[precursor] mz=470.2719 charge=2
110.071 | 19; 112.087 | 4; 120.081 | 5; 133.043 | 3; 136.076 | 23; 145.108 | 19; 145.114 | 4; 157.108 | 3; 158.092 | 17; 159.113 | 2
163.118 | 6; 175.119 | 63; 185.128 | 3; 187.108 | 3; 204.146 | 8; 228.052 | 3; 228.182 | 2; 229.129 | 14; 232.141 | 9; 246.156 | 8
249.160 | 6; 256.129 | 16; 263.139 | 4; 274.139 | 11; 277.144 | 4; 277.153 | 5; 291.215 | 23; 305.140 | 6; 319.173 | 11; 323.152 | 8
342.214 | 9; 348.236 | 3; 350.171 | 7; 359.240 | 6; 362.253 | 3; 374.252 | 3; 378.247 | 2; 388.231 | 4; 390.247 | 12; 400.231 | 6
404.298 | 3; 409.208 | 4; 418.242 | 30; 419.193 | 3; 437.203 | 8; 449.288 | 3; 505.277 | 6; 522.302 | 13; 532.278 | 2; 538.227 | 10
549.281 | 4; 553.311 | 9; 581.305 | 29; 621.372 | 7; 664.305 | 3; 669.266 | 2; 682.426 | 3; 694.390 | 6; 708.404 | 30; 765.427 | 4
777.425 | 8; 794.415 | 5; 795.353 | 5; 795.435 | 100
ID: [iTRAQ4plex]-SSVYLAR (prob. 0.99)
Modifications: an iTRAQ 4-plex tag on the N-terminus | Calculated mass: 938.5307 Da | Intensity explained: 57% | Backbone bonds with an ion: 6 of 6 | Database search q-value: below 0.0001 | Protein: Protein-tyrosine sulfotransferase 2 (Tpst2, O88856) | Species: Mus musculus | Order not shown by the fragments: none
Peak identities:
112.087,Imm-R-NH3
136.076,Imm-Y
145.108,whole tag
157.108,y1-H2O
158.092,y1-NH3
159.113,internal-SV-CO
175.119,y1
185.128,internal-LA
187.108,internal-SV
204.146,a1
229.129,y2-NH3
232.141,b1
246.156,y2
249.160,internal-YL-CO
263.139,internal-VY
277.153,internal-YL
319.173,b2
342.214,y3-NH3
350.171,internal-SVY
359.240,y3
390.247,a3
400.231,b3-H2O
418.242,b3
505.277,y4-NH3
522.302,y4
553.311,a4
581.305,b4
621.372,y5
694.390,b5
708.404,y6
765.427,b6

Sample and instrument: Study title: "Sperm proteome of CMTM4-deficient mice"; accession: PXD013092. Biological source: Mus musculus. Conditions of this sample: material: sperm; itraq mix: Cmtm4 knockout and wild type. The protein sample was treated with trypsin for digestion. Data were collected on Q Exactive.